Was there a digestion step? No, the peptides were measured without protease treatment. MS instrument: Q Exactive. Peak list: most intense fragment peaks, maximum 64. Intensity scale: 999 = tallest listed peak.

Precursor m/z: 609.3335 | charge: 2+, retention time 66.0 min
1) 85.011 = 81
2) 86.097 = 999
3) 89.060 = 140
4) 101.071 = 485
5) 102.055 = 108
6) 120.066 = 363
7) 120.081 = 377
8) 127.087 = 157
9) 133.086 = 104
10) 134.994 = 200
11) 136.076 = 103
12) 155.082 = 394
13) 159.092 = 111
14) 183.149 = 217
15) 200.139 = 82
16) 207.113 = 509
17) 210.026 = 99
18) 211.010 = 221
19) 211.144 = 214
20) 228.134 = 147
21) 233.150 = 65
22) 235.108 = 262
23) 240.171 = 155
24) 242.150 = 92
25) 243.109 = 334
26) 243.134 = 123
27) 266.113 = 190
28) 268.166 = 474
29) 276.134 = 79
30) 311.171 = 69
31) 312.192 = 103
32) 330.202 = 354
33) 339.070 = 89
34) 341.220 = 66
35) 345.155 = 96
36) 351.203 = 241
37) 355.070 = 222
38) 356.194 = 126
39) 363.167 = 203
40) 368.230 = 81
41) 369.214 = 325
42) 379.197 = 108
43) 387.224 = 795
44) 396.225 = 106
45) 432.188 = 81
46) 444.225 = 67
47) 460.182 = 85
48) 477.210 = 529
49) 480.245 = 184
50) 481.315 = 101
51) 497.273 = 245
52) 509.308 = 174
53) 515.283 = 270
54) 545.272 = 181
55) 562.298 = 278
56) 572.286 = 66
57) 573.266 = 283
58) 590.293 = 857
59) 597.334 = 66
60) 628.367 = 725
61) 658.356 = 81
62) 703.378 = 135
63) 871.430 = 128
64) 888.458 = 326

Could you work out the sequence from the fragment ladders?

With m/z 609.3335 and charge 2+, the precursor has a neutral mass of 1216.652 Da.

The y-ion series, read from the C-terminus, with a start of 19.018 (water plus a proton):
y1 120.066: +101.048 = T
y2 233.150: +113.084 = L/I
y3 330.202: +97.052 = P
y4 387.224: +57.022 = G
y5 515.283: +128.059 = Q
y6 628.367: +113.084 = L/I
Gap between the last y ion and the whole peptide (MH+): 589.29 = unidentified residues

b series read N-terminus first; origin at a proton (1.007):
b2 235.108: +234.101 = a gap consistent with A + Y, or F + S, or H + P
b3 363.167: +128.059 = Q
b4 477.210: +114.043 = N
b5 590.293: +113.083 = L/I
b6 703.378: +113.085 = L/I
b8 888.458: +185.080 = a gap consistent with A + N, or G + Q
Taking water and the last b ion from MH+ leaves 311.19 = unidentified residues

That gives [234.101]QNLLQGPLT; these steps do not settle the rest. Any L could be I.

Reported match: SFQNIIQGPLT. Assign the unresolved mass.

Gap 234.101 -> SF (234.100)
Peptide mass: 1216.645 Da (calculated).

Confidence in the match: confident
Peak annotations: 86.097 = L/I immonium; 101.071 = Q immonium; 102.055 = y1-H2O; 120.066 = y1; 120.081 = F immonium; 127.087 = internal GP-CO; 155.082 = internal GP; 183.149 = internal PL-CO; 200.139 = internal NI-CO; 207.113 = a2; 211.144 = internal PL; 228.134 = internal NI; 233.150 = y2; 235.108 = b2; 242.150 = internal IQ; 243.109 = internal QN; 268.166 = internal GPL; 276.134 = internal FQ; 312.192 = y3-H2O; 330.202 = y3; 341.220 = internal NII; 345.155 = b3-H2O; 356.194 = internal QNI; 363.167 = b3; 369.214 = y4-H2O; 387.224 = y4; 396.225 = internal IQGP; 460.182 = b4-NH3; 477.210 = b4; 497.273 = y5-H2O; 515.283 = y5; 562.298 = a5; 572.286 = b5-H2O; 573.266 = b5-NH3; 590.293 = b5; 628.367 = y6; 703.378 = b6; 871.430 = b8-NH3; 888.458 = b8